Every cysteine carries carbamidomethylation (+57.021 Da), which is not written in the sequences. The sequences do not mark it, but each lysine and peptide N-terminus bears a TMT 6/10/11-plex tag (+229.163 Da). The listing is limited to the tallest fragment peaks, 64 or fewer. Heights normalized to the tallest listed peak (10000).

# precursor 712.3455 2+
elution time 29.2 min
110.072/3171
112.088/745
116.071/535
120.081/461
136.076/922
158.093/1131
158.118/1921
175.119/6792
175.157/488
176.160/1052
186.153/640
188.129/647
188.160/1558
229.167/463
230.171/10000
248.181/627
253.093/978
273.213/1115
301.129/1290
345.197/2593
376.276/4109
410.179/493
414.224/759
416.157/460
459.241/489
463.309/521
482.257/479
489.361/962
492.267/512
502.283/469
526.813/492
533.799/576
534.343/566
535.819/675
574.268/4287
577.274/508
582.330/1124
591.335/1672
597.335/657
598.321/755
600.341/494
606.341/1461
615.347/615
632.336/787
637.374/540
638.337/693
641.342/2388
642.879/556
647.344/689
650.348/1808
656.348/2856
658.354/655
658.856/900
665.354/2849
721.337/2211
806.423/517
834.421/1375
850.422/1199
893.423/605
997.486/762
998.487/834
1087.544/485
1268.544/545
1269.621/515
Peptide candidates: {"DNDFIYHDR": "99%"}
Modified residues: only the fixed ones
Elemental formula: C60[13C]4H91N16[15N]O20
Calculated monoisotopic mass: 1422.6731 Da
Precursor error: +2.4 ppm
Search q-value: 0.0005
Observed mass: 1422.676 Da
Order taken from the database: H7-D8
Assigned peaks:
175.119 → y1+
850.422 → y6+
345.197 → b1+
459.241 → b2+
574.268 → b3+
721.337 → b4+
834.421 → b5+
997.486 → b6+
158.093 → y1-NH3+
410.179 → y3-NH3+
806.423 → a5+
416.157 → int. YHD
110.072 → immonium H
112.088 → immonium R-NH3
120.081 → immonium F
136.076 → immonium Y
230.171 → intact tag
998.487 → b6+ 13C

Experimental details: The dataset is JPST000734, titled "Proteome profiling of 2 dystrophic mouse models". The biological source of the sample is Mus musculus. Experimental condition: strain: C57BL/6 background; material: tibialis anterior muscle; health: mixed: healthy and Duchenne muscular dystrophy models; time: 16 weeks of age; multiplexed genotypes: wild type, mdx, mdx52 (3 mice each); fraction: IEF fraction 34. Enzyme: trypsin. Peptides were fragmented with HCD and the spectra were recorded on Q Exactive.